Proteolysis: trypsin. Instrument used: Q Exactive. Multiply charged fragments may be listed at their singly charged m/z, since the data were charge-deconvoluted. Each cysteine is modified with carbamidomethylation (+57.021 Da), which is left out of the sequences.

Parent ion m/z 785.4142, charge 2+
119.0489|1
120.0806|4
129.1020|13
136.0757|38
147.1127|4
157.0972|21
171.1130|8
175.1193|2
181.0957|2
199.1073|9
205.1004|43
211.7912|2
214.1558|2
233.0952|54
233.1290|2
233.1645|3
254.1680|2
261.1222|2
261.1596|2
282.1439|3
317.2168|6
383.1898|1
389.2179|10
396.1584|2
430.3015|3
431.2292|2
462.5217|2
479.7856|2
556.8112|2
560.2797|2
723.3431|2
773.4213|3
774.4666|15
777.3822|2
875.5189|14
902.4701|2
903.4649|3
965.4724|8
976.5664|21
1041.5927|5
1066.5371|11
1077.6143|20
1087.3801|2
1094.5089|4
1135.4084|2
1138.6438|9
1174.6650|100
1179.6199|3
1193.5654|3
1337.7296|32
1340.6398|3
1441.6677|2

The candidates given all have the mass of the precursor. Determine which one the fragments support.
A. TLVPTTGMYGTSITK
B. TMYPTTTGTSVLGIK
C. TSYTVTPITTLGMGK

Result: B, TMYPTTTGTSVLGIK.

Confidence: 99%
Assignments: 1174.6650 y12 | 233.0952 b2 | 205.1004 a2 | 136.0757 imm(Y) | 1337.7296 y13 | 976.5664 y10 | 1077.6143 y11 | 774.4666 y8 | 875.5189 y9 | 129.1020 y1-H2O | 199.1073 int(PT) | 171.1130 int(LG) | 317.2168 y3 | 147.1127 y1 | 430.3015 y4 | 181.0957 int(PT-H2O) | 396.1584 b3 | 261.1222 int(YP) | 233.1290 int(YP-CO) | 479.7856 y10-H2O++